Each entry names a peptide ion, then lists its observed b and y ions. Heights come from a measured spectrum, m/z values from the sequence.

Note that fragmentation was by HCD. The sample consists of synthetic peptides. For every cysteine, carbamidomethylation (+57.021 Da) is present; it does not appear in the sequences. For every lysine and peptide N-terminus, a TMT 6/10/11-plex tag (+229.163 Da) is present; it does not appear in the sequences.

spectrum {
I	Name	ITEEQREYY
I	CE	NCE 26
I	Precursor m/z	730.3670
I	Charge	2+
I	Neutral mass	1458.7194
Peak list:
182.081 ... 120 "y1"
343.254 ... 370 "b1"
345.145 ... 110 "y2"
444.302 ... 120 "b2"
493.777 ... 330 "b6(2+)"
558.298 ... 320 "b7(2+)"
573.345 ... 290 "b3"
639.830 ... 410 "b8(2+)"
702.387 ... 1000 "b4"
758.347 ... 780 "y5"
830.446 ... 190 "b5"
887.389 ... 220 "y6"
1016.432 ... 170 "y7"
1117.480 ... 800 "y8"
}

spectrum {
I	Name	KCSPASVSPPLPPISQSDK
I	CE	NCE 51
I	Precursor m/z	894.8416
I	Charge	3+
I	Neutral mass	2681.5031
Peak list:
294.218 ... 80 "b1(2+)"
374.233 ... 160 "b2(2+)"
376.276 ... 1000 "y1"
417.749 ... 520 "b3(2+)"
466.275 ... 100 "b4(2+)"
491.303 ... 190 "y2"
501.794 ... 690 "b5(2+)"
545.310 ... 580 "b6(2+)"
578.335 ... 320 "y3"
587.428 ... 490 "b1"
594.844 ... 60 "b7(2+)"
706.393 ... 80 "y4"
747.459 ... 140 "b2"
793.425 ... 320 "y5"
834.491 ... 160 "b3"
906.509 ... 90 "y6"
1002.581 ... 110 "b5"
1003.562 ... 160 "y7"
1089.613 ... 120 "b6"
1100.615 ... 80 "y8"
1275.713 ... 30 "b8"
}

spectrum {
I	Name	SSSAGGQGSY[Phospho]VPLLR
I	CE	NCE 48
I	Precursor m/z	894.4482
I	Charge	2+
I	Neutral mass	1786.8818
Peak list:
175.119 ... 1000 "y1"
288.203 ... 280 "y2"
317.202 ... 350 "b1"
401.287 ... 40 "y3"
404.234 ... 270 "b2"
491.266 ... 380 "b3"
498.340 ... 480 "y4"
562.303 ... 290 "b4"
597.408 ... 100 "y5"
619.325 ... 280 "b5"
676.346 ... 280 "b6"
804.405 ... 200 "b7"
861.426 ... 180 "b8"
948.458 ... 200 "b9"
984.491 ... 40 "y8"
}

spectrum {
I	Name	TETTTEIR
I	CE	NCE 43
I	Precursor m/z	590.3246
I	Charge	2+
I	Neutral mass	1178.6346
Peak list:
175.119 ... 900 "y1"
288.203 ... 1000 "y2"
331.218 ... 130 "b1"
460.260 ... 190 "b2"
518.293 ... 70 "y4"
561.308 ... 210 "b3"
662.356 ... 190 "b4"
720.389 ... 150 "y6"
763.404 ... 190 "b5"
849.431 ... 120 "y7"
892.446 ... 320 "b6"
}

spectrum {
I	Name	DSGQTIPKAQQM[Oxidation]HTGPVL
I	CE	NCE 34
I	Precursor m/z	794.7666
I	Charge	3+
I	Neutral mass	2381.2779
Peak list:
231.170 ... 132 "y2"
328.223 ... 316 "y3"
345.197 ... 553 "b1"
385.245 ... 132 "y4"
432.229 ... 132 "b2"
486.292 ... 79 "y5"
489.251 ... 132 "b3"
617.309 ... 447 "b4"
623.351 ... 158 "y6"
643.379 ... 368 "b8(2+)"
678.898 ... 290 "b9(2+)"
718.357 ... 1000 "b5"
742.927 ... 474 "b10(2+)"
776.429 ... 53 "y12(2+)"
806.957 ... 684 "b11(2+)"
831.441 ... 500 "b6"
880.474 ... 184 "b12(2+)"
949.004 ... 53 "b13(2+)"
}

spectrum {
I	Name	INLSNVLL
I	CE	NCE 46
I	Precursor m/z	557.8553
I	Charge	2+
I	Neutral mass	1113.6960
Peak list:
132.102 ... 60 "y1"
245.186 ... 100 "y2"
343.254 ... 470 "b1"
344.254 ... 50 "y3"
457.297 ... 1000 "b2"
458.297 ... 150 "y4"
570.381 ... 450 "b3"
657.413 ... 580 "b4"
658.413 ... 140 "y6"
771.456 ... 890 "b5"
772.456 ... 260 "y7"
870.525 ... 40 "b6"
}

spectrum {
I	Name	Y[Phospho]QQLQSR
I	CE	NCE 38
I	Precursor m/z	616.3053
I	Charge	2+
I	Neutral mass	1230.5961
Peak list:
175.119 ... 1000 "y1"
262.151 ... 370 "y2"
390.210 ... 210 "y3"
473.200 ... 220 "b1"
503.294 ... 140 "y4"
601.258 ... 210 "b2"
631.352 ... 110 "y5"
729.317 ... 480 "b3"
759.411 ... 120 "y6"
842.401 ... 380 "b4"
970.460 ... 260 "b5"
}

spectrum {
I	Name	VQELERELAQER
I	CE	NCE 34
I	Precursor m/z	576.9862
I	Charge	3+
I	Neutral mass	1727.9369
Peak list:
175.119 ... 740 "y1"
304.162 ... 40 "y2"
329.239 ... 130 "b1"
432.220 ... 100 "y3"
451.246 ... 350 "y7(2+)"
457.297 ... 150 "b2"
492.787 ... 250 "b6(2+)"
503.257 ... 290 "y4"
515.767 ... 30 "y8(2+)"
557.309 ... 280 "b7(2+)"
572.309 ... 1000 "y9(2+)"
586.340 ... 670 "b3"
613.851 ... 280 "b8(2+)"
616.341 ... 260 "y5"
636.831 ... 40 "y10(2+)"
649.369 ... 430 "b9(2+)"
699.424 ... 260 "b4"
700.860 ... 200 "y11(2+)"
713.399 ... 410 "b10(2+)"
745.384 ... 260 "y6"
777.920 ... 840 "b11(2+)"
828.466 ... 180 "b5"
}

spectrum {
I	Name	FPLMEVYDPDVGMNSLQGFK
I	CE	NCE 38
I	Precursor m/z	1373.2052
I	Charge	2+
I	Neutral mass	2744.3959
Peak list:
376.276 ... 390 "y1"
377.239 ... 1000 "b1"
474.291 ... 140 "b2"
523.344 ... 160 "y2"
580.366 ... 550 "y3"
587.375 ... 350 "b3"
708.424 ... 310 "y4"
718.416 ... 250 "b4"
821.508 ... 120 "y5"
847.459 ... 730 "b5"
908.540 ... 190 "y6"
946.527 ... 290 "b6"
1022.583 ... 150 "y7"
1109.590 ... 120 "b7"
1210.645 ... 230 "y9"
1224.617 ... 490 "b8"
1309.714 ... 210 "y10"
1521.793 ... 440 "y12"
}

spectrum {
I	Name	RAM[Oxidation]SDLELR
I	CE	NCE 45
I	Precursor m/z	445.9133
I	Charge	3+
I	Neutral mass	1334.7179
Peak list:
175.119 ... 1000 "y1"
193.639 ... 296 "b1(2+)"
229.158 ... 56 "b2(2+)"
288.203 ... 1000 "y2"
386.271 ... 42 "b1"
403.705 ... 183 "b5(2+)"
417.246 ... 239 "y3"
457.308 ... 28 "b2"
530.330 ... 394 "y4"
645.357 ... 239 "y5"
732.389 ... 113 "y6"
806.403 ... 14 "b5"
}

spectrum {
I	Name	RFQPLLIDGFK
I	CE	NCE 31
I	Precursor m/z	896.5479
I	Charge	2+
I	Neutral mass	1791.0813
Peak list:
376.276 ... 208 "y1"
386.271 ... 125 "b1"
580.366 ... 1000 "y3"
606.869 ... 83 "b8(2+)"
661.398 ... 83 "b3"
695.393 ... 125 "y4"
808.477 ... 83 "y5"
921.561 ... 42 "y6"
984.619 ... 83 "b6"
1097.703 ... 42 "b7"
1131.698 ... 125 "y8"
1212.730 ... 833 "b8"
1406.824 ... 83 "y10"
1416.820 ... 42 "b10"
}

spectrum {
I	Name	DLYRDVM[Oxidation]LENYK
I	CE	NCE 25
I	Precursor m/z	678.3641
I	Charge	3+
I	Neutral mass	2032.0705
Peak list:
345.197 ... 250 "b1"
376.276 ... 250 "y1"
446.740 ... 1000 "b5(2+)"
539.339 ... 250 "y2"
653.382 ... 750 "y3"
690.855 ... 750 "b9(2+)"
782.425 ... 250 "y4"
844.948 ... 500 "y11(2+)"
}